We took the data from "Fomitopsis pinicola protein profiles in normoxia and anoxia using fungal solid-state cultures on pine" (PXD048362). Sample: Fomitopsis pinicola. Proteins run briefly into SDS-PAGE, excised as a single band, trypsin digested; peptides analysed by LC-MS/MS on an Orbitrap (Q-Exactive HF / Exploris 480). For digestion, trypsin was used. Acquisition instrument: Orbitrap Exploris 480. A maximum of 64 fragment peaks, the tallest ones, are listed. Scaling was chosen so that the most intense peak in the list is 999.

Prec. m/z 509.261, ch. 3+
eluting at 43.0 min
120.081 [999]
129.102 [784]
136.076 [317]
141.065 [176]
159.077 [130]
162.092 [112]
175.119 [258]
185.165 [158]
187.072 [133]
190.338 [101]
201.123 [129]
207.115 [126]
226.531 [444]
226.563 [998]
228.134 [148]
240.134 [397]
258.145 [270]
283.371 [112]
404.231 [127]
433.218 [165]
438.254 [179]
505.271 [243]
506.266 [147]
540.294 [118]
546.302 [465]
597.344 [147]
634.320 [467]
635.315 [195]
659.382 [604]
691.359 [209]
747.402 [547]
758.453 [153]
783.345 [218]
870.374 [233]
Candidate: ADM(+15.99)LGFKLETQTR, probability 99%
Modified residues: oxidation on M3
Molecular formula: C65H108N18O22S
Calculated mass: 1524.7606 Da
Matched intensity: 32%
Cleavages seen: 8 of 12
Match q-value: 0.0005
Source protein: cysteine desulfurase (FOMPIDRAFT_1024412, S8E6L1)
Residues: 62-74
Measured neutral mass: 1524.761 Da
Order taken from the database: A1-D2, M3-L4, G5-F6, Q11-T12
Peak identities: y1 at 175.119, y3 at 404.231, y4 at 505.271, y5 at 634.320, y6 at 747.402, y7++ at 438.254, y9++ at 540.294, b2 at 187.072, a2 at 159.077, immonium F at 120.081